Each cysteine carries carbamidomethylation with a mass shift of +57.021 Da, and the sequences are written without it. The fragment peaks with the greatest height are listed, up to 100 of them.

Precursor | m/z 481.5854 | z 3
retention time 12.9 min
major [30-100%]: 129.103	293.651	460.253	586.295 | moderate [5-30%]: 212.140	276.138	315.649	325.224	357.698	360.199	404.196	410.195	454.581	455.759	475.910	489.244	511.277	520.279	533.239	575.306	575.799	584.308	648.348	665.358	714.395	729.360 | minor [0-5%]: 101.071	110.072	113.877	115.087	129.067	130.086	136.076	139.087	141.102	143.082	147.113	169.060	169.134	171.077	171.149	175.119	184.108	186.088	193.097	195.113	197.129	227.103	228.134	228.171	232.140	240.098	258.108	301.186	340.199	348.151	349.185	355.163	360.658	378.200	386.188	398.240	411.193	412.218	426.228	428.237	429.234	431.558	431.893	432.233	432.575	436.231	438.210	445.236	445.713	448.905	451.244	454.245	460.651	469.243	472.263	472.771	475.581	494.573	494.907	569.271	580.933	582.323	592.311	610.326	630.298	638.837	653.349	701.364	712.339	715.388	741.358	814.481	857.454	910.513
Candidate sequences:
#1 M(+15.99)KQEPVKPEQGR 99%
Mods: oxidation on M1 | Chemical formula: C60H103N19O20S | Precursor error: -0.3 ppm | Backbone bonds with an ion: 11 of 11 | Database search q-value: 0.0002 | Measured neutral mass: 1441.734 Da
Annotation:
175.119 → y1 +R
232.140 → y2 +G
360.199 → y3 +Q
489.244 → y4 +E
586.295 → y5 +P
293.651 → y5^2+
714.395 → y6 +K
357.698 → y6^2+
910.513 → y8 +PV
455.759 → y8^2+
520.279 → y9^2+ +E
584.308 → y10^2+ +Q
432.575 → y11^3+ +K
276.138 → b2 +M(+15.99)K
404.196 → b3 +Q
533.239 → b4 +E
630.298 → b5 +P
315.649 → b5^2+
729.360 → b6 +V
857.454 → b7 +K
429.234 → b7^2+
569.271 → y5-17
349.185 → y6-17^2+
511.277 → y9-18^2+
575.306 → y10-18^2+
575.799 → y10-17^2+
212.140 → b2-64
340.199 → b3-64
386.188 → b3-18
665.358 → b6-64
712.339 → b6-17
469.243 → b8-17^2+
701.364 → a6
460.253 → parent-64^3+
475.581 → parent-18^3+
475.910 → parent-17^3+
169.134 → int. PV-28
186.088 → int. QG
197.129 → int. PV
227.103 → int. EP
228.171 → int. VK
240.098 → int. QE-18
258.108 → int. QE
325.224 → int. PVK
355.163 → int. QEP
101.071 → immonium Q

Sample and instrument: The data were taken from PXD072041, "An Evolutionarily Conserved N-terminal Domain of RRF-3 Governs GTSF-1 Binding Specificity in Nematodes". Species listed for the study: Caenorhabditis briggsae and Pristionchus pacificus. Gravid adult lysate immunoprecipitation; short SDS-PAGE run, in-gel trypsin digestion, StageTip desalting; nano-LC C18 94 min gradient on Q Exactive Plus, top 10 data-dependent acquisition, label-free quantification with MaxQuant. Conditions of this sample: material: whole animals (gravid adults); genotype: wild type; treatment: IgG control (rabbit IgG); time: adult; extract: immunoprecipitation. Proteins were cut into peptides with trypsin. Instrument used: Q Exactive Plus. Fragmentation used: HCD.